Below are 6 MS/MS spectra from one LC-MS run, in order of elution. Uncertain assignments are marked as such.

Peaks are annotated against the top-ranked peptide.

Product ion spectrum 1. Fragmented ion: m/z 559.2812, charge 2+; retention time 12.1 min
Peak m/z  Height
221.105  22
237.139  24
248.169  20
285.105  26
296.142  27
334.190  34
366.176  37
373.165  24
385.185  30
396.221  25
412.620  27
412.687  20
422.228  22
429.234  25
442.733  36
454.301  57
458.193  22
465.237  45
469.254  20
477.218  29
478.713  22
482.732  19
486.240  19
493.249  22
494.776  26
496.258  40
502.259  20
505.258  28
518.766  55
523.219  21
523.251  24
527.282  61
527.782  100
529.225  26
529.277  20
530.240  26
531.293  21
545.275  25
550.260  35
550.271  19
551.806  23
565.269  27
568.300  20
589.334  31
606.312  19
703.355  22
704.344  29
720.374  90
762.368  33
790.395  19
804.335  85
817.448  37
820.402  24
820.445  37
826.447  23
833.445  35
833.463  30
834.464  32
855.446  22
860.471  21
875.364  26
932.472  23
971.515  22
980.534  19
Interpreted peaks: y5 at 589.334, y6 +M at 720.374, y7 +L at 833.463, b2 +M[Oxidation]H at 285.105, b4 +LM at 529.225, y6-NH3 at 703.355, b2-CH4SO at 221.105, b3-CH4SO at 334.190, b8-H2O++ at 477.218, precursor-CH4SO++ at 527.282, precursor-H2O++ at 550.271, y7 M+1 at 834.464
Interpretation: M[Oxidation]HLMINNTK
Confidence: doubtful, 25%

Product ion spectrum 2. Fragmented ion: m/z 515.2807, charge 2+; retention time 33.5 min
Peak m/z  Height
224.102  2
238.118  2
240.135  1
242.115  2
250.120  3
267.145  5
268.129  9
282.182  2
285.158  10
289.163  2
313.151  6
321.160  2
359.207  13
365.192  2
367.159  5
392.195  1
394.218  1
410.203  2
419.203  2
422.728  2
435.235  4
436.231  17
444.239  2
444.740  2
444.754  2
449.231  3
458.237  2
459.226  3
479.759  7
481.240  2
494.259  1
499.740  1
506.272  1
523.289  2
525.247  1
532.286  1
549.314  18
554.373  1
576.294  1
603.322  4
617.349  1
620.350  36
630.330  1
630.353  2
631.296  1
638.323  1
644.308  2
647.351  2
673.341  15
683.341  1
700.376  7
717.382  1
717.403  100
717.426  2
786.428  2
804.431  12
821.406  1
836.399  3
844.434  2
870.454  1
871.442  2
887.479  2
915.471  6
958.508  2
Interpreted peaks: y2 +NR at 289.163, y3 +F at 436.231, y4 +L at 549.314, y5 +A at 620.350, y6 +P at 717.403, y6++ at 359.207, y7 +S at 804.431, y8 +T[Dehydrated] at 887.479, y8++ at 444.239, y9 +A at 958.508, y9++ at 479.759, b4 at 313.151, b5 +P at 410.203, b6 +A at 481.240, y3-NH3 at 419.203, y4-NH3 at 532.286, y5-NH3 at 603.322, y6-NH3 at 700.376, y7-H2O at 786.428, y8-NH3 at 870.454, y8-H2O++ at 435.235, b5-H2O at 392.195, a4 at 285.158, precursor-H2O++ at 506.272, internal-AT[Dehydrated]S-H2O at 224.102, internal-AT[Dehydrated]S at 242.115, internal-T[Dehydrated]SP-H2O at 250.120, internal-T[Dehydrated]SP at 268.129, internal-PAL at 282.182, y8++ M+1 at 444.740
Interpretation: AAT[Dehydrated]SPALFNR
Confidence: fairly confident, 85%
Formula: C46H72N14O13
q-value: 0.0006
Taxon: Homo sapiens

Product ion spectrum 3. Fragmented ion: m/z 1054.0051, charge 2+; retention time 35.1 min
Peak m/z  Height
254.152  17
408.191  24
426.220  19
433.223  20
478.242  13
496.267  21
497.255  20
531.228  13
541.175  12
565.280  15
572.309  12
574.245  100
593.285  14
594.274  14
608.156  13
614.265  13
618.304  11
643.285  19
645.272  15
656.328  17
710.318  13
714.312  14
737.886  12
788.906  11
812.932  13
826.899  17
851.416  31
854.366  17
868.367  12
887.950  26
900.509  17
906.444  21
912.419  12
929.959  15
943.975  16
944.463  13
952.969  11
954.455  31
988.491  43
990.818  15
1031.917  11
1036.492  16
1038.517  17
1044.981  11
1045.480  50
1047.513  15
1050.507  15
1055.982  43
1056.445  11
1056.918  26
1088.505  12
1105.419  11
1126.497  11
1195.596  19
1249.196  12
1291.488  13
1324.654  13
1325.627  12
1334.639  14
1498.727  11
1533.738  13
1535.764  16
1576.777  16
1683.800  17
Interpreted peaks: y6 at 574.245, y7 +A at 645.272, y12 at 1195.596, y13 +E at 1324.654, y20++ at 954.455, b10 at 912.419, b16 at 1533.738, b18++ +PA at 851.416, b20++ +AN at 943.975, b5-NH3 at 408.191, b6-H2O at 478.242, b7-H2O at 565.280, b18-H2O at 1683.800, precursor-H2O++ at 1044.981, precursor-NH3++ at 1045.480
Interpretation: AQGPAASAEEPKPVEAPAANSD
Confidence: leaning, 65%

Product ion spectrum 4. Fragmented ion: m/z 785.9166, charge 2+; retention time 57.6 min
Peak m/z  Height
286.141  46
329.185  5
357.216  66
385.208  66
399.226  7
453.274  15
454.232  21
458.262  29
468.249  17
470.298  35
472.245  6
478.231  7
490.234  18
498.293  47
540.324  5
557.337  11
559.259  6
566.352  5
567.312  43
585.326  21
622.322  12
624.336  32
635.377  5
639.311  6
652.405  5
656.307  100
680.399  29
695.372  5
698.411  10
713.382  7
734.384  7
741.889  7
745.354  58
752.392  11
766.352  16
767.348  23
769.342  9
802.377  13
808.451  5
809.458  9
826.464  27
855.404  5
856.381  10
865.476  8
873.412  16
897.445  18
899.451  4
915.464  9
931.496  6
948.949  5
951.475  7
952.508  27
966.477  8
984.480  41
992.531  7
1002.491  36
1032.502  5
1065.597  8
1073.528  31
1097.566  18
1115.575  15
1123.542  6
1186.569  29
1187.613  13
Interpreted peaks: y4 at 458.262, y6 +P[Oxidation]C[Propionamide] at 745.354, y7 +Q at 873.412, y9 +SI at 1073.528, b3 +LGD at 286.141, b4 +V at 385.208, b5 +I at 498.293, b6 +S at 585.326, b7 +I at 698.411, b8 +Q at 826.464, y7-H2O at 855.404, y7-NH3 at 856.381, b6-H2O at 567.312, b7-H2O at 680.399, b8-H2O at 808.451, a4 at 357.216, a5 at 470.298, internal-SIQ at 329.185
Interpretation: LGDVISIQP[Oxidation]C[Propionamide]PDVK
Confidence: leaning, 70%

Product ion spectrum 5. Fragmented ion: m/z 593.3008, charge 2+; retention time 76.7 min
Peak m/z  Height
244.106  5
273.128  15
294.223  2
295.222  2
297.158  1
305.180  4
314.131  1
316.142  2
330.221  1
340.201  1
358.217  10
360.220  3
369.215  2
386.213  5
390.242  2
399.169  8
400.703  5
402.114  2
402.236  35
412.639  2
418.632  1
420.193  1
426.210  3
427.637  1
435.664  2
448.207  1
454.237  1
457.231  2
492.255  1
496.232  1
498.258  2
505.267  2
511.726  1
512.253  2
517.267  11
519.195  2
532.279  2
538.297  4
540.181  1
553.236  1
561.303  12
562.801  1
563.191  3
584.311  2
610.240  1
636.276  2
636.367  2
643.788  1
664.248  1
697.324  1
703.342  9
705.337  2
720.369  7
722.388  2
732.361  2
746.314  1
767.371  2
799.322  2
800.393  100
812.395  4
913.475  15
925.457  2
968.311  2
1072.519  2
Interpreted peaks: y3 +TGK at 305.180, y4 +P at 402.236, y5 +D at 517.267, y6 +W at 703.342, y7 +P at 800.393, y7++ at 400.703, y8 +L at 913.475, b2 +[Formyl]-IM at 273.128, b3 +L at 386.213, a3 at 358.217, internal-PWD at 399.169, internal-LPWD at 512.253
Interpretation: [Formyl]-IMLPWDPTGK
Confidence: leaning, 65%

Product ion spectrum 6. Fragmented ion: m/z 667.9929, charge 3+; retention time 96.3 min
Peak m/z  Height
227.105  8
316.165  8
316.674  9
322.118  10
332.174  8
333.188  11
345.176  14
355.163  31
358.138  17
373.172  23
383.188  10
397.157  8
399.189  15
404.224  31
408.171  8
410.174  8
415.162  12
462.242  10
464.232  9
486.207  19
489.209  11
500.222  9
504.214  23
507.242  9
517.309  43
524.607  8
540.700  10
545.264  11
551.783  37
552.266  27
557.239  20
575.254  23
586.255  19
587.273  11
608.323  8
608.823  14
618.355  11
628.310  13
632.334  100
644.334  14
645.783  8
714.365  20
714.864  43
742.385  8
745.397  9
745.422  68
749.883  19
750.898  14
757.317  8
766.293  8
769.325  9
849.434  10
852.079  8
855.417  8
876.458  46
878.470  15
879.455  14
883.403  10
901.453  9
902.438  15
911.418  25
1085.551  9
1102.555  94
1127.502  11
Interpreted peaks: y3 +GTR at 333.188, y4 +A at 404.224, y5 +L at 517.309, y6 +D at 632.334, y6++ at 316.674, y7 +L at 745.422, y8 +M at 876.458, y10 +PE at 1102.555, y10++ at 551.783, y11++ +L at 608.323, y13++ +PD at 714.365, y14++ +A at 749.883, b4 at 373.172, b5 +M at 504.214, b6 +A at 575.254, y3-NH3 at 316.165, b4-H2O at 355.163, b5-H2O at 486.207, b6-H2O at 557.239, b8-H2O at 769.325, a4 at 345.176, internal-PE at 227.105, internal-MAPD at 415.162, internal-PDLPE at 552.266, internal-PEMLD at 586.255
Interpretation: N[Deamidated]GTVMAPDLPEMLDLAGTR
Confidence: confident, 98%
Formula: C84H140N22O30S2
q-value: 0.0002
Taxon: Homo sapiens

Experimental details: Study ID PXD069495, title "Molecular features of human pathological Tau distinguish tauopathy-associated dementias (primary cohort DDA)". Sample from Homo sapiens. Recorded for this sample: material: cerebral cortex; clinical group: chronic traumatic encephalopathy; extract: sarkosyl-insoluble fraction. The proteins were cleaved with trypsin. Instrument used: timsTOF Pro.